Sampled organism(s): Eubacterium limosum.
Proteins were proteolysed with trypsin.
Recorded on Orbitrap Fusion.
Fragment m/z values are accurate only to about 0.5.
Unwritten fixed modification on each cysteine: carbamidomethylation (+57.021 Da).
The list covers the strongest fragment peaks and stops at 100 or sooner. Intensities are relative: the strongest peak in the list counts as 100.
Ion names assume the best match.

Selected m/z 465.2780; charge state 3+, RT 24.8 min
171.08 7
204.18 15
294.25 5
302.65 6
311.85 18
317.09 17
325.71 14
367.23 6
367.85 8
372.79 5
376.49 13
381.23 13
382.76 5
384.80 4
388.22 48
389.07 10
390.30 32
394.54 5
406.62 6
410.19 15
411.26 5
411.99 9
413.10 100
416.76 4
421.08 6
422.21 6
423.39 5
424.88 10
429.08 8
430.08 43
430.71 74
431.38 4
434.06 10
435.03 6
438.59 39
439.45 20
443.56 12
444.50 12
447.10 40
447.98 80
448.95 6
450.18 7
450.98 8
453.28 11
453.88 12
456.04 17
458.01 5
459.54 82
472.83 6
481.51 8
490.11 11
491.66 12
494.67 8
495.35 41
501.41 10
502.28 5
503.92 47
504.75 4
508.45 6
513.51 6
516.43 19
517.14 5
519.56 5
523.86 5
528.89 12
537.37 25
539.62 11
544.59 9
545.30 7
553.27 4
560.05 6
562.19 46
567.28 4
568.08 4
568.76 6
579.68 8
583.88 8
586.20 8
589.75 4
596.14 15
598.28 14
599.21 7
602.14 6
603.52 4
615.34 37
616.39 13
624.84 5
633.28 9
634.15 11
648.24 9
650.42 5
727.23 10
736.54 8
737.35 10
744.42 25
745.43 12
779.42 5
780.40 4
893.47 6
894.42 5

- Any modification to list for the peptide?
  The answer is no.

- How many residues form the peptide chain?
  It contains 13 residues.

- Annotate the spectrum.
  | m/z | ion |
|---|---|
| 204.18 | y2 +GK |
| 388.22 | y4 +AI |
| 501.41 | y5 +I |
| 615.34 | y6 +N |
| 744.42 | y7 +E |
| 372.79 | y7²⁺ |
| 472.83 | y9²⁺ +SI |
| 508.45 | y10²⁺ +A |
| 450.18 | b4 |
| 537.37 | b5 +S |
| 650.42 | b6 +I |
| 325.71 | b6²⁺ |
| 779.42 | b7 +E |
| 390.30 | b7²⁺ |
| 893.47 | b8 +N |
| 447.10 | b8²⁺ |
| 503.92 | b9²⁺ +I |
| 539.62 | b10²⁺ +A |
| 596.14 | b11²⁺ +I |
| 381.23 | b7-H2O²⁺ |
| 459.54 | precursor-H2O³⁺ |
| 389.07 | y4 isotope |
| 616.39 | y6 isotope |
| 745.43 | y7 isotope |

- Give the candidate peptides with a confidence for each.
  KHIASIENIAIGK
Match confidence: 99%
Next best: n/a

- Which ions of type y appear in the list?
  y2, y4, y5, y6, y7, y9 and y10.